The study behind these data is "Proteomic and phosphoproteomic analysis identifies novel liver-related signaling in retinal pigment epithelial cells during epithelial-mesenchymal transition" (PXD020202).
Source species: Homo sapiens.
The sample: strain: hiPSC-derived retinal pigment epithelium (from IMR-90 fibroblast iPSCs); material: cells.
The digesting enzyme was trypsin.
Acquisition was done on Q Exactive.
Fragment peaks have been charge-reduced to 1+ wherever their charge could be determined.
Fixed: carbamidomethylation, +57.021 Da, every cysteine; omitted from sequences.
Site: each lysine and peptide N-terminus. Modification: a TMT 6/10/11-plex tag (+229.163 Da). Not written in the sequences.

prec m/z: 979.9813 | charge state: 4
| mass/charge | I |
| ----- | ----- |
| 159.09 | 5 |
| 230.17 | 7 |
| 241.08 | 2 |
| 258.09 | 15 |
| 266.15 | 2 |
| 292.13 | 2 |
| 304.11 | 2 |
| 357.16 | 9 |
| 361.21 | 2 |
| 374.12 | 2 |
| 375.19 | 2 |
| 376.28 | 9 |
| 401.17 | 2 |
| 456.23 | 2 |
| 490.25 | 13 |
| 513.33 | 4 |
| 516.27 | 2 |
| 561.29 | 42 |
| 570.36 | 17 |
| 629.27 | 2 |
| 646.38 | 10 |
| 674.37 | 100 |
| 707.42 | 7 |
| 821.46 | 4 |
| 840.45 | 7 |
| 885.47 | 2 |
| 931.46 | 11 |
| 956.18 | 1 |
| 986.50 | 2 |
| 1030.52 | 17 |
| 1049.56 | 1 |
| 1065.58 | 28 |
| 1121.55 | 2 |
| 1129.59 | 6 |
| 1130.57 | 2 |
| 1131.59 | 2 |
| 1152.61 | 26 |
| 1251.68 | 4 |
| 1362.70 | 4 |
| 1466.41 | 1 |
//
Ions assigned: 376.28 y1 +K, 513.33 y2 +H, 570.36 y3 +G, 707.42 y4 +H, 821.46 y5 +N, 1065.58 y7 +PF, 1152.61 y8 +S, 1251.68 y9 +V, 885.47 y13^2+, 986.50 y15^2+ +SD, 361.21 b1 +M, 490.25 b2 +E, 561.29 b3 +A, 674.37 b4 +I, 931.46 b6 +PC, 1030.52 b7 +V, 1129.59 b8 +V, 1362.70 y10-17, 1121.55 y17-17^2+, 646.38 a4, 258.09 internal PC, 292.13 internal QY, 304.11 internal TSD, 357.16 internal PCV, 374.12 internal DEE, 401.17 internal VGDE, 456.23 internal PCVV, 159.09 imm. W, 230.17 intact tag
Leading candidate: MEAIPCVVGDEEVWTSDVQYQVSPFNHGHK, very high, 99%
PTMs: only the fixed ones | Calculated mass: 3915.8966 Da | Bonds covered: 17 of 29 | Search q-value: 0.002 | Protein: Delta-1-pyrroline-5-carboxylate dehydrogenase, mitochondrial (ALDH4A1, P30038) | Position in protein: 61-90 | Taxon: Homo sapiens | Measured neutral mass: 3915.896 Da